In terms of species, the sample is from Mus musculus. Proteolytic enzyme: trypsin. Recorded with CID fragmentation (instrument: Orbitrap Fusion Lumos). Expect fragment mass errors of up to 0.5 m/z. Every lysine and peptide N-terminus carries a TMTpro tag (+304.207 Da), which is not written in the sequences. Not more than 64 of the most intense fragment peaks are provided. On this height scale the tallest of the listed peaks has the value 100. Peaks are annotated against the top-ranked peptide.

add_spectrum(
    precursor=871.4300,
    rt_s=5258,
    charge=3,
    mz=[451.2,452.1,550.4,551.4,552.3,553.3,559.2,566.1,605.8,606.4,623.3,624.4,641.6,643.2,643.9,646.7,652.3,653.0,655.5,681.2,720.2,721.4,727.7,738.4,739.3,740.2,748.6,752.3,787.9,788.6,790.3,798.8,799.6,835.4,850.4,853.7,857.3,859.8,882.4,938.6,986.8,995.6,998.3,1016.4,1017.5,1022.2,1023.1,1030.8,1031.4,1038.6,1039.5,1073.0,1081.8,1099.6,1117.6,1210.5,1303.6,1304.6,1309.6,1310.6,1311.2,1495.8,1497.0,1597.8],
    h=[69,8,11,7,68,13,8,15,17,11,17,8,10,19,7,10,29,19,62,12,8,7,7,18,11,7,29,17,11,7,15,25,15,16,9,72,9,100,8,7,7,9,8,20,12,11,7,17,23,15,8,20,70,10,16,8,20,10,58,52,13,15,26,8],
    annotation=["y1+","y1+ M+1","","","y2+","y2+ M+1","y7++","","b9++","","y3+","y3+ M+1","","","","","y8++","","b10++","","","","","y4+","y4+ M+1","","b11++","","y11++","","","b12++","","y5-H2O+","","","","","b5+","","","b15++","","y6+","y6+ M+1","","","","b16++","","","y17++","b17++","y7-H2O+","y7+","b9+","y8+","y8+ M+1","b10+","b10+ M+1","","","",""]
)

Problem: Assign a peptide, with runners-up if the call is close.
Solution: YANDNGVDGVWTYDDATK
ID confidence: near certain, 99%

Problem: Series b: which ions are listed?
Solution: b5, b9, b10, b11, b12, b15, b16 and b17.

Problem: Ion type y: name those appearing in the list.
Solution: y1, y2, y3, y4, y6, y7, y8, y11 and y17.

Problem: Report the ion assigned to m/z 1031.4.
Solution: The ion at m/z 1031.4 is b16++, corresponding to the first 16 residues (YANDNGVDGVWTYDDA), charge 2+.